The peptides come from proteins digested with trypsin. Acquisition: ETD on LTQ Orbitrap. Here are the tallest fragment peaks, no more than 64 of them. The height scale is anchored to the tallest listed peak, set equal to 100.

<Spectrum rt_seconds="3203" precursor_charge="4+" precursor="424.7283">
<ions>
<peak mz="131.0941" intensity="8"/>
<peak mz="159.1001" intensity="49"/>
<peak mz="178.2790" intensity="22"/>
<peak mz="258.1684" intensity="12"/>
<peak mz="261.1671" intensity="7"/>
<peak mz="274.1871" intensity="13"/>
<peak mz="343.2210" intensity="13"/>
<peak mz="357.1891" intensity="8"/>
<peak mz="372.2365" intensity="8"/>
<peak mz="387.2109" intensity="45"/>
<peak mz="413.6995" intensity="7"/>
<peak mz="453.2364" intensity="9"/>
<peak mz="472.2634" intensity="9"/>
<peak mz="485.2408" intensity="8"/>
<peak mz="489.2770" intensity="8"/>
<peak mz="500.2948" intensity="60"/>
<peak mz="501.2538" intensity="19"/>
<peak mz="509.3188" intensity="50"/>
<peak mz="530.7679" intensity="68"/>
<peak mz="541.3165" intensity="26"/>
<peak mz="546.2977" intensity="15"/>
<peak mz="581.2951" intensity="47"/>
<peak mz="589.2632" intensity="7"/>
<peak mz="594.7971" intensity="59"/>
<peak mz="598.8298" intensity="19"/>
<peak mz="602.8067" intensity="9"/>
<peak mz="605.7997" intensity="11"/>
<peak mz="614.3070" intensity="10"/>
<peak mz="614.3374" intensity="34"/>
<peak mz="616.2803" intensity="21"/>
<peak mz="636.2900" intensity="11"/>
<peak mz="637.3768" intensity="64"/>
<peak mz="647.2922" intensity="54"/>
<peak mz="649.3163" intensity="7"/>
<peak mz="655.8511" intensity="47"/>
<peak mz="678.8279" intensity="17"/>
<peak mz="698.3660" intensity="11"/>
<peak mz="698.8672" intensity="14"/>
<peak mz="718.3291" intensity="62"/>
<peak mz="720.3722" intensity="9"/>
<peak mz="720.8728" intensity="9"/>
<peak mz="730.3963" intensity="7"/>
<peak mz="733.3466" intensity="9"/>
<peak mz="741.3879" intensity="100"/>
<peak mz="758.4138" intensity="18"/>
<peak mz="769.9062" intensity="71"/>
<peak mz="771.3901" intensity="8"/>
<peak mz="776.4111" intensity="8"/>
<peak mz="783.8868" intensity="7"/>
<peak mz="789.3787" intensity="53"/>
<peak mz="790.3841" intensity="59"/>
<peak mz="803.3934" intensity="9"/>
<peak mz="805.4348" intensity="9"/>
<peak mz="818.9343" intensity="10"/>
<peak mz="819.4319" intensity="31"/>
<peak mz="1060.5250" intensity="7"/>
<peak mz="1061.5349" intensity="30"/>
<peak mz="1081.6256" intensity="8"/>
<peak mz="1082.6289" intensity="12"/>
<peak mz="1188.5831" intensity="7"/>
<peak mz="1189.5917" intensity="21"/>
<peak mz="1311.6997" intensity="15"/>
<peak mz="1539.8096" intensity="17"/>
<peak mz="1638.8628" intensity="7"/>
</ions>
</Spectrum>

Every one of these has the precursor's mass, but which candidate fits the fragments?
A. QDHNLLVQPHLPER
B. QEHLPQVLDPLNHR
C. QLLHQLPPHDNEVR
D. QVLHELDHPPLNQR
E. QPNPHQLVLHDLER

Answer: C
Count the c and z ions that match: 3 for A, 3 for B, 18 for C, 3 for D and 4 for E.

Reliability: confident
Fragment matches:
- 274.19: y2
- 159.10: z1
- 258.17: z2
- 387.21: z3
- 501.25: z4
- 616.28: z5
- 1060.53: z9
- 530.77: z9++
- 1188.58: z10
- 594.80: z10++
- 776.41: z13++
- 509.32: c4
- 637.38: c5
- 1081.63: c9
- 541.32: c9++
- 598.83: c10++
- 655.85: c11++
- 720.37: c12++
- 769.91: c13++
- 1061.53: z9+H
- 1189.59: z10+H
- 720.87: c12++ isotope